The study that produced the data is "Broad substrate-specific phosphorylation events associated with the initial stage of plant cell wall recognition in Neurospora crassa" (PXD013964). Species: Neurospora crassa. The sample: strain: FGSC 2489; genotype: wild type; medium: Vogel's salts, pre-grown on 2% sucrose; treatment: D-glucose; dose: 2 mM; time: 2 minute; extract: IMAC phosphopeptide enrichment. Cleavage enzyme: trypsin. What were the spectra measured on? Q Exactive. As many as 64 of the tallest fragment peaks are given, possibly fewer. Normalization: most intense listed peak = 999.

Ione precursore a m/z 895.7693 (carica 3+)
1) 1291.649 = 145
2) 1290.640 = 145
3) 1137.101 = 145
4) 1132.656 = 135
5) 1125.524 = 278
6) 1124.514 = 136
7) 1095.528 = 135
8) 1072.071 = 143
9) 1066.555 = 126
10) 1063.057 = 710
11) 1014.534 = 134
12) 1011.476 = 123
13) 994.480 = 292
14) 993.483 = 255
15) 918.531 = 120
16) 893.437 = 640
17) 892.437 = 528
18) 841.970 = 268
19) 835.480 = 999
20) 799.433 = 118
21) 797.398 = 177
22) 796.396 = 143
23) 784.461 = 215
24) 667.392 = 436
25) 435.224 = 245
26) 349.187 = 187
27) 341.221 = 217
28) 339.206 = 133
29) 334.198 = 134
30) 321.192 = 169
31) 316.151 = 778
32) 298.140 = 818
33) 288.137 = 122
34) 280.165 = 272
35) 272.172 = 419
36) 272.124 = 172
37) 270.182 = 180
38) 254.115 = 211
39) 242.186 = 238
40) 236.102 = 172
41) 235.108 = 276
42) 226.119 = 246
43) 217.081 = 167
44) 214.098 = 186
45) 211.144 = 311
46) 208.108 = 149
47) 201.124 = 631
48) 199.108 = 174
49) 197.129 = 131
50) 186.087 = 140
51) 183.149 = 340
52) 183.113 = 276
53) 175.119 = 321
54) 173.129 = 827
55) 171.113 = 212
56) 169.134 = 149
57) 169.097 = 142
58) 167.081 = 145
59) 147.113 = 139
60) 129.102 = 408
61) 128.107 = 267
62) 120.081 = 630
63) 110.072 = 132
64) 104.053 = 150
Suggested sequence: VTDFPTEDDRPS(ph)LPVTPAPIQGPR, weak, 60%; alternatively VTDFPTEDDRPSLPVT(ph)PAPIQGPR, very weak, 30%
Peak annotations (first sequence):
1) 1291.649 = 145 "none"
2) 1290.640 = 145 "none"
3) 1137.101 = 145 "none"
4) 1132.656 = 135 "y11"
5) 1125.524 = 278 "none"
6) 1124.514 = 136 "none"
7) 1095.528 = 135 "none"
8) 1072.071 = 143 "none"
9) 1066.555 = 126 "none"
10) 1063.057 = 710 "y20-H3PO4²⁺"
11) 1014.534 = 134 "y19-H3PO4²⁺"
12) 1011.476 = 123 "none"
13) 994.480 = 292 "none"
14) 993.483 = 255 "none"
15) 918.531 = 120 "none"
16) 893.437 = 640 "none"
17) 892.437 = 528 "none"
18) 841.970 = 268 "y16-H3PO4²⁺"
19) 835.480 = 999 "y8"
20) 799.433 = 118 "none"
21) 797.398 = 177 "none"
22) 796.396 = 143 "none"
23) 784.461 = 215 "y15-H3PO4²⁺"
24) 667.392 = 436 "y6"
25) 435.224 = 245 "none"
26) 349.187 = 187 "none"
27) 341.221 = 217 "none"
28) 339.206 = 133 "internal PIQ"
29) 334.198 = 134 "y6²⁺"
30) 321.192 = 169 "none"
31) 316.151 = 778 "b3"
32) 298.140 = 818 "b3-H2O"
33) 288.137 = 122 "none"
34) 280.165 = 272 "none"
35) 272.172 = 419 "y2"
36) 272.124 = 172 "none"
37) 270.182 = 180 "none"
38) 254.115 = 211 "none"
39) 242.186 = 238 "none"
40) 236.102 = 172 "none"
41) 235.108 = 276 "none"
42) 226.119 = 246 "none"
43) 217.081 = 167 "internal TD"
44) 214.098 = 186 "none"
45) 211.144 = 311 "internal LP"
46) 208.108 = 149 "none"
47) 201.124 = 631 "b2"
48) 199.108 = 174 "internal PT"
49) 197.129 = 131 "internal PV"
50) 186.087 = 140 "internal QG"
51) 183.149 = 340 "internal LP-CO"
52) 183.113 = 276 "b2-H2O"
53) 175.119 = 321 "y1"
54) 173.129 = 827 "a2"
55) 171.113 = 212 "internal PT-CO"
56) 169.134 = 149 "internal PV-CO"
57) 169.097 = 142 "internal PA"
58) 167.081 = 145 "none"
59) 147.113 = 139 "none"
60) 129.102 = 408 "none"
61) 128.107 = 267 "none"
62) 120.081 = 630 "F immonium"
63) 110.072 = 132 "none"
64) 104.053 = 150 "none"